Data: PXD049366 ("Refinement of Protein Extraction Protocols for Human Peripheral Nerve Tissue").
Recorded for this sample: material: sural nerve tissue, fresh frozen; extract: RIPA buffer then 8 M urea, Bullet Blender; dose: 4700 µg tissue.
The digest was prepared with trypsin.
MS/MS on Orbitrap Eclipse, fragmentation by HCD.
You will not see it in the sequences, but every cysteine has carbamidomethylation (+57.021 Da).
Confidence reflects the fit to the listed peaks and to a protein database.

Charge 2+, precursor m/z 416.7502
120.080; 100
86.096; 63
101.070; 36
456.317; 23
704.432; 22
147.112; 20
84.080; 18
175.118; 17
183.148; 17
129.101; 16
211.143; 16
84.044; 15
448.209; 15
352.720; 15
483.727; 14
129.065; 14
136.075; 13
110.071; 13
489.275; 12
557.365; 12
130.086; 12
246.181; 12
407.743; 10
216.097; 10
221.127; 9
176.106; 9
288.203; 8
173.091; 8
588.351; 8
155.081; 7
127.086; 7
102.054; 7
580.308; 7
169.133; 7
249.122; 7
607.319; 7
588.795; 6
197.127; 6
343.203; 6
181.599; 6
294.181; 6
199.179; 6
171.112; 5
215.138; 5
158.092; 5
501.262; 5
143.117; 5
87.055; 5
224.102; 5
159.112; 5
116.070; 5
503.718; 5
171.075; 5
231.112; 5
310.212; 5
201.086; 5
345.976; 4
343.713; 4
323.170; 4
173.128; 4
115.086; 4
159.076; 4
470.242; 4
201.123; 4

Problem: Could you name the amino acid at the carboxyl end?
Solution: K, that is, lysine.

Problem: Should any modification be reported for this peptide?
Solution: None.

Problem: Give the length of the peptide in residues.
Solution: Residues: 8.

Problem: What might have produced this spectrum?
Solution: GAFTPLVK (0.98)

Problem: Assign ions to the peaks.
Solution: {"84.080": "imm(K-17)", "86.096": "imm(L/I)", "101.070": "a(2)", "120.080": "imm(F)", "129.065": "b(2)", "129.101": "y(1)-18", "130.086": "y(1)-17", "147.112": "y(1)", "183.148": "PL-28 internal", "211.143": "PL internal", "221.127": "FT-28 internal", "231.112": "FT-18 internal", "246.181": "y(2)", "249.122": "FT internal", "310.212": "PLV internal", "343.713": "y(6)-18^2", "352.720": "y(6)^2", "407.743": "precursor-18^2", "456.317": "y(4)", "557.365": "y(5)", "704.432": "y(6)"}